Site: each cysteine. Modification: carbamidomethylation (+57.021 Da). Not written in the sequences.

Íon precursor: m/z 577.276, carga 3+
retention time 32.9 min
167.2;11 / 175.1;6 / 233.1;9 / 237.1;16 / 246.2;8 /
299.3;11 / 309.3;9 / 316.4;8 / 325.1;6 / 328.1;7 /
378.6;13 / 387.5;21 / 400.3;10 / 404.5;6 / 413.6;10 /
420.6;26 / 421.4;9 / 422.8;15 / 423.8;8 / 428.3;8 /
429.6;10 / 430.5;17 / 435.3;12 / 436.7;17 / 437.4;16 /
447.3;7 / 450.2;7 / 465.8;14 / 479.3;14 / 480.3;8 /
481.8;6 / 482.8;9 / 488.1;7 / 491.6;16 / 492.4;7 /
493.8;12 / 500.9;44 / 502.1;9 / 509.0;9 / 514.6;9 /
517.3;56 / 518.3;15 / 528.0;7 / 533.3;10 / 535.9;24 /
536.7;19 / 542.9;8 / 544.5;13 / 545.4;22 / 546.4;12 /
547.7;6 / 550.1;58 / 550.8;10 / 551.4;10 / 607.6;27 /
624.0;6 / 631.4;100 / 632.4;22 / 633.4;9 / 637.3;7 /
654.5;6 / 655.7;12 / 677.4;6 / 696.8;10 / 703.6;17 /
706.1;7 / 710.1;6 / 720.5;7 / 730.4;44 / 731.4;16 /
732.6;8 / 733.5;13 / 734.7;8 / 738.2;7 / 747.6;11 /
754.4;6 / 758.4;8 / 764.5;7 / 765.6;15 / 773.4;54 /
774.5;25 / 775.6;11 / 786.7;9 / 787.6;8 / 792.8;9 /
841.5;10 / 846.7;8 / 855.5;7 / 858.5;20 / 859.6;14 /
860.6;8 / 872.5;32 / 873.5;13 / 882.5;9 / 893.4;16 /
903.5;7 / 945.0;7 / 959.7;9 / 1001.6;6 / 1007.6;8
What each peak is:
517.3	y5
631.4	y6
730.4	y7
858.5	y8
479.3	y9^2
773.4	b6
872.5	b7
436.7	b7^2
500.9	b8^2
550.1	b9^2
607.6	b10^2
720.5	b12^2
518.3	y5 M+1
632.4	y6 M+1
731.4	y7 M+1
774.5	b6 M+1
859.6	y8 M+1
873.5	b7 M+1
Putative IDs:
1. WRDDEAVQVNPEGSK	0.99
Modifications: none
Elemental formula: C73H112N22O27
Calculated monoisotopic mass: 1728.8067 Da
Share of listed intensity explained: 41%
Neutral mass: 1728.806 Da

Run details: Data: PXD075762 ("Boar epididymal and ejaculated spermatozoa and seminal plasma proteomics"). The sample under study is from Sus scrofa domesticus. Recorded for this sample: strain: Pietrain; material: epididymal spermatozoa; health: mature fertile; fraction: gel band 18; extract: SDS extraction, SDS-PAGE in-gel tryptic digest. The proteins had been digested by trypsin. These are CID spectra acquired on LTQ Orbitrap Velos. Fragment masses are of low resolution, good to about 0.5 m/z.